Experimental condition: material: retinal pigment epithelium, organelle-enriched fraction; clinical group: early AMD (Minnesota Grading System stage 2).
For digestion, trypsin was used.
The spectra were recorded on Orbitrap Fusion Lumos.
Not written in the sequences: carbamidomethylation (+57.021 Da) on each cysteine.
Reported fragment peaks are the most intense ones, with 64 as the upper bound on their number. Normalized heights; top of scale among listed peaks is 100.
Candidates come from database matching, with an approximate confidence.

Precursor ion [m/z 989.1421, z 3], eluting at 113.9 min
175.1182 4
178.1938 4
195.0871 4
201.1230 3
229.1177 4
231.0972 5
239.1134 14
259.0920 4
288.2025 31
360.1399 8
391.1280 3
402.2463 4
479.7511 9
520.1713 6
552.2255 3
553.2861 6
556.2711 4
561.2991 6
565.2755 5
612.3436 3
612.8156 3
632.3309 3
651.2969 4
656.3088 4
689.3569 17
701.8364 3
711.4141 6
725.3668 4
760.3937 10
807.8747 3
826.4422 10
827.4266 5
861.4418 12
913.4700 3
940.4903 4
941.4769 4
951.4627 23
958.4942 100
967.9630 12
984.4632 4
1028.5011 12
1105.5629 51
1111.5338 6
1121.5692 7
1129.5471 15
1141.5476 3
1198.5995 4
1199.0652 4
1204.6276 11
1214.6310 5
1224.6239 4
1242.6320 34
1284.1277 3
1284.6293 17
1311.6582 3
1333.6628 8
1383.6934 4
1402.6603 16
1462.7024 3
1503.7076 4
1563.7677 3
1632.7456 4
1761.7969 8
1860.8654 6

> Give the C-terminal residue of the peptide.
R, that is, arginine.

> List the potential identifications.
DLLNRVDSDTLCTEEVFPTAGAGTDLR
Conf.: 0.99
Also possible: none in contention

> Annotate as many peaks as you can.
175.1182: y1; 201.1230: a2; 229.1177: b2; 231.0972: internal TE; 259.0920: internal EE; 288.2025: y2; 360.1399: internal TEE; 391.1280: internal CTE; 479.7511: y10++; 520.1713: internal CTEE; 553.2861: y11++; 556.2711: b10-H2O++; 561.2991: y5; 565.2755: b10++; 612.3436: b5; 612.8156: b11-H2O++; 632.3309: y6; 689.3569: y7; 701.8364: b12++; 711.4141: b6; 760.3937: y8; 807.8747: b14-H2O++; 826.4422: b7; 861.4418: y9; 913.4700: b8; 940.4903: y10-H2O; 941.4769: y10-NH3; 958.4942: y10; 1028.5011: b9; 1105.5629: y11; 1111.5338: b10-H2O; 1129.5471: b10; 1204.6276: y12; 1214.6310: a11; 1224.6239: b11-H2O; 1242.6320: b11; 1333.6628: y13; 1402.6603: b12; 1462.7024: y14; 1503.7076: b13; 1563.7677: y15; 1632.7456: b14; 1761.7969: b15; 1860.8654: b16